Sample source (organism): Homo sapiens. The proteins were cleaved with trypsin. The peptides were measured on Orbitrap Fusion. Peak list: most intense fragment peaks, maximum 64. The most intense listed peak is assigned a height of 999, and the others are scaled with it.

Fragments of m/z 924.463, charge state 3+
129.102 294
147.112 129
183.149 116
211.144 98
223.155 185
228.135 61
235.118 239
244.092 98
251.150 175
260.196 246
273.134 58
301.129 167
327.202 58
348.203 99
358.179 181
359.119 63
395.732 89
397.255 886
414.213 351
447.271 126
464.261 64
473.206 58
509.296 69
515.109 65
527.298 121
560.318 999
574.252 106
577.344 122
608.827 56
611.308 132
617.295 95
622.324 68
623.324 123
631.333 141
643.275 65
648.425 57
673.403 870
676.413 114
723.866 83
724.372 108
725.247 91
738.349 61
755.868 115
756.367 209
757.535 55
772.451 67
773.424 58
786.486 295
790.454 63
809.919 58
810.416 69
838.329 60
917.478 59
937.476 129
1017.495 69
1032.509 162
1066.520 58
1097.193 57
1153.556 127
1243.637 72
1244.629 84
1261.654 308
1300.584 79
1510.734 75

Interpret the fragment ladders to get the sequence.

Precursor record: m/z 924.463 | charge 3+ | neutral mass 2770.367 Da.

y series | from C-terminus | start H2O + H+ (19.018):
y1 147.112: +128.094 = K
y2 260.196: +113.084 = L/I
y3 397.255: +137.059 = H
y4 560.318: +163.063 = Y
y5 673.403: +113.085 = L/I
y6 786.486: +113.083 = L/I
y7 937.476: +150.990 = C(+47.98)
y8 1066.520: +129.044 = E
y9 1153.556: +87.036 = S
y10 1300.584: +147.028 = M(+15.99)
y12 1510.734: +210.150 = a gap that may be L/I + P (this step gives no order)
Going from the last y ion to the whole peptide (MH+): 1260.64 = an unassigned stretch

b-ion series, N-terminus onward, starting at 1.007 (a proton):
b? 327.202: +326.195 = an unassigned stretch
b? 464.261: +137.059 = H
b? 577.344: +113.083 = L/I
b? 676.413: +99.069 = V
b? 790.454: +114.041 = N
b? 1261.654: +471.200 = an unassigned stretch

Combined: [326.195]HLVN[471.200][210.150]M[Oxidation]SEC[Trioxidation]LLYHLK. These steps give only the mass of each gap. Mass does not tell L from I, so L stands for either.

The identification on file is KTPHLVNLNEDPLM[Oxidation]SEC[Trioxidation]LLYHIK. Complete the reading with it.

KTP weighs 326.195, for the gap of 326.195.
LNED weighs 471.197, for the gap of 471.200.
PL weighs 210.137, for the gap of 210.150.
Whole peptide: calculated 2770.367 Da, measured 2770.367.

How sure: 90%
Fragment matches: 129.10 y1-H2O+, 147.11 y1+, 183.15 internal PL-CO, 211.14 internal PL, 223.16 internal HL-CO, 228.14 internal NL, 235.12 internal PH, 244.09 internal NE, 251.15 internal HL, 260.20 y2+, 273.13 internal YH-CO, 301.13 internal YH, 327.20 b3+, 348.20 internal PHL, 358.18 internal PLM[Oxidation], 359.12 internal NED, 395.73 b7++, 397.26 y3+, 414.21 internal LYH, 447.27 internal PHLV, 464.26 b4+, 473.21 internal DPLM[Oxidation], 509.30 b9++, 515.11 internal M[Oxidation]SEC[Trioxidation], 527.30 internal LLYH, 560.32 y4+, 574.25 internal PLM[Oxidation]SE, 577.34 b5+, 622.32 b11-H2O++, 631.33 b11++, 673.40 y5+, 676.41 b6+, 723.87 y12-CH4SO++, 724.37 y12-CH4SO++ 13C, 725.25 internal PLM[Oxidation]SEC[Trioxidation], 755.87 y12++, 756.37 y12++ 13C, 772.45 b7-H2O+, 773.42 b7-NH3+, 786.49 y6+, 790.45 b7+, 809.92 b14++, 810.42 b14++ 13C, 937.48 y7+, 1066.52 y8+, 1153.56 y9+, 1243.64 b11-H2O+, 1244.63 b11-NH3+, 1261.65 b11+, 1300.58 y10+, 1510.73 y12+